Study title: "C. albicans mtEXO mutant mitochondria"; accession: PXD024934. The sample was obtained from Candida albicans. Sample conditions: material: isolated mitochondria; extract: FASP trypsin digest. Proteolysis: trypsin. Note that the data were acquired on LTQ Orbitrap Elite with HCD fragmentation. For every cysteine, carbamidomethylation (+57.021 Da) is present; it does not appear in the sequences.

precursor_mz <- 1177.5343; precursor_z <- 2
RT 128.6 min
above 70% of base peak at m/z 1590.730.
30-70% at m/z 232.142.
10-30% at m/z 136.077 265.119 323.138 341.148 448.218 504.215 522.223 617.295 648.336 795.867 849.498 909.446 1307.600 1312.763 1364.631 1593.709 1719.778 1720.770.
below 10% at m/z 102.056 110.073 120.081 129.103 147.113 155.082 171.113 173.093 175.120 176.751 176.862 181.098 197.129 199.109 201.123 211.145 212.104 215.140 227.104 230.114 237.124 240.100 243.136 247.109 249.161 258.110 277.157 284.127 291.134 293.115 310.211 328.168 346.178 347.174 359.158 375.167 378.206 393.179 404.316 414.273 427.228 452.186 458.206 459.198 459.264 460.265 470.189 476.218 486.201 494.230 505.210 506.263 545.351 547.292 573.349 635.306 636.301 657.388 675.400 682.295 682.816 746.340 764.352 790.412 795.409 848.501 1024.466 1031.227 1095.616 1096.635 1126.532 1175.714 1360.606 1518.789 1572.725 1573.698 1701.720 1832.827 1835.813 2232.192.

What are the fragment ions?
175.12 = y1 +R, 232.14 = y2 +G, 347.17 = y3 +D, 448.22 = y4 +T, 547.29 = y5 +V, 648.34 = y6 +T, 795.41 = y7 +F, 909.45 = y8 +N, 1024.47 = y9 +D, 1307.60 = y11 +PW, 1364.63 = y12 +G, 682.82 = y12++, 1590.73 = y14 +PE, 795.87 = y14++, 1719.78 = y15 +E, 258.11 = b3 +EGA, 359.16 = b4 +T, 522.22 = b5 +Y, 635.31 = b6 +I, 764.35 = b7 +E, 1572.73 = y14-H2O, 1573.70 = y14-NH3, 240.10 = b3-H2O, 341.15 = b4-H2O, 504.22 = b5-H2O, 617.30 = b6-H2O, 746.34 = b7-H2O, 102.06 = a1, 230.11 = a3, 494.23 = a5, 155.08 = int. GP, 173.09 = int. AT, 199.11 = int. EP-CO, 201.12 = int. TV, 215.14 = int. IE-CO, 227.10 = int. EP, 237.12 = int. TY-CO, 243.14 = int. IE, 247.11 = int. TY-H2O, 249.16 = int. YI-CO, 265.12 = int. TY, 277.16 = int. YI, 284.13 = int. PEG, 378.21 = int. TYI, 393.18 = int. GATY, 120.08 = immonium F, 136.08 = immonium Y, 1720.77 = y15 13C

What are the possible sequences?
EGATYIEPEGPWDNFTVTDGR (very high, 99%)